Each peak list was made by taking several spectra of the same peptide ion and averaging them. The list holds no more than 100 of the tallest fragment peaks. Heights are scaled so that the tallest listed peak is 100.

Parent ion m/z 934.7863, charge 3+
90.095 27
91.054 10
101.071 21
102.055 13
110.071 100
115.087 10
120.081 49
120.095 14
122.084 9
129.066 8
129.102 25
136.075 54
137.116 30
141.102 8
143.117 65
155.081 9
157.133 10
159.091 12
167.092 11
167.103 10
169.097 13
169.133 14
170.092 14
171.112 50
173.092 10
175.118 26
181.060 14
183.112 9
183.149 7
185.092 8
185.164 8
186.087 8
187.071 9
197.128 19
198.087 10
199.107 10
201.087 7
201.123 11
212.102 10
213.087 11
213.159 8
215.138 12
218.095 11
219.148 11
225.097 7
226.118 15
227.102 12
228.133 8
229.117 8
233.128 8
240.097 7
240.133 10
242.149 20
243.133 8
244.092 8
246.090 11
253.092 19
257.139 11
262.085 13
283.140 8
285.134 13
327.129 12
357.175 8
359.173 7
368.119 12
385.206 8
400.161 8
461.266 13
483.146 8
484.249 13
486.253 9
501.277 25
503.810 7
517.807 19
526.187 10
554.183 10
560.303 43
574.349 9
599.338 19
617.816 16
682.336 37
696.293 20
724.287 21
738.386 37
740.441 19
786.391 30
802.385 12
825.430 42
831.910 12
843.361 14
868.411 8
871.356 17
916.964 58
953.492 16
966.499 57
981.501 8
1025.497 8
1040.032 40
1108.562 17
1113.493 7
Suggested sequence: GLADDDHFVGLAIDEDR(+10)QPELTAER(+10) [secure, 99%]
Mods: a heavy SILAC label on R17 and a heavy SILAC label on R25 | Explained intensity: 57% | Organism: Escherichia coli | Stretches of unproven order: G1-L2, G10-L11, A12-D14, P19-E20, A23-R25
Fragment ions: 385.206 = y3, 486.253 = y4, 599.338 = y5, 825.430 = y7, 953.492 = y8, 560.303 = y9(2+), 617.816 = y10(2+), 682.336 = y11(2+), 831.910 = y14(2+), 916.964 = y16(2+), 966.499 = y17(2+), 1040.032 = y18(2+), 1108.562 = y19(2+), 171.112 = b2, 242.149 = b3, 357.175 = b4, 724.287 = b7, 871.356 = b8, 143.117 = a2, 696.293 = a7, 843.361 = a8, 155.081 = int. TA-H2O, 173.092 = int. TA, 187.071 = int. AD, 197.128 = int. LT-H2O, 199.107 = int. PE-CO, 201.087 = int. AE, 201.123 = int. ID-CO, 215.138 = int. LT, 225.097 = int. DH-CO, 226.118 = int. QP, 227.102 = int. PE, 229.117 = int. ID, 243.133 = int. EL, 253.092 = int. DH, 257.139 = int. HF-CO, 285.134 = int. HF, 368.119 = int. DDH, 400.161 = int. DHF, 483.146 = int. DDDH, 101.071 = imm(Q), 102.055 = imm(E), 110.071 = imm(H), 120.081 = imm(F)

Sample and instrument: Sample species: Escherichia coli. Peptide fragmentation: HCD.